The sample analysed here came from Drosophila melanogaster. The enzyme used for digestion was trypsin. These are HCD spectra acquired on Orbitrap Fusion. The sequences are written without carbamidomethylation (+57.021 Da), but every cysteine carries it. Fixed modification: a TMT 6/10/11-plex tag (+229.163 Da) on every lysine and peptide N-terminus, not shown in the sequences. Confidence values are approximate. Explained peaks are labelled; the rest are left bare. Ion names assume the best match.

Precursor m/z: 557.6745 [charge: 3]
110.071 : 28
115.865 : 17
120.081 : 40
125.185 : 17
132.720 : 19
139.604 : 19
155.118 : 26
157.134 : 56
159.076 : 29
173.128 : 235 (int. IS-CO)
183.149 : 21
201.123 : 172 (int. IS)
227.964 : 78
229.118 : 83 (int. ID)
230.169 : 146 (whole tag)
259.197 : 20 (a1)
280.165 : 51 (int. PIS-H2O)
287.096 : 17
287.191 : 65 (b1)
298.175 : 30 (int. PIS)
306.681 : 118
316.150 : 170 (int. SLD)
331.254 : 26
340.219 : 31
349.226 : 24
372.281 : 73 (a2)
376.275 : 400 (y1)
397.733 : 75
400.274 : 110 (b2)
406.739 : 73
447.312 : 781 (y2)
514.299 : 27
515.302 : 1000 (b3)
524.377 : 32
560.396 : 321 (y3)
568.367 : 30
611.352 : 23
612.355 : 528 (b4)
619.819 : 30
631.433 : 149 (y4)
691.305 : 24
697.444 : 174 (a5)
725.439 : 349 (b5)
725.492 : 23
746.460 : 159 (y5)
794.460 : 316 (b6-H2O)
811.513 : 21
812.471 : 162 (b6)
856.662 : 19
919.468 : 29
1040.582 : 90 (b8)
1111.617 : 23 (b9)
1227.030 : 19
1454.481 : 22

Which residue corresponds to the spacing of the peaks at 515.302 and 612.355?
The residue matching the gap of 97.053 is proline (P), residue mass 97.053.

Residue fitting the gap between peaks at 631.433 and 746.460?
That is a gap of 115.027, so it matches aspartate (D) (residue mass 115.027).

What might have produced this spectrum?
GIDPISLDALAK (0.99)

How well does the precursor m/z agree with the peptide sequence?
Against the calculated m/z of 557.6746, the error is -0.2 ppm.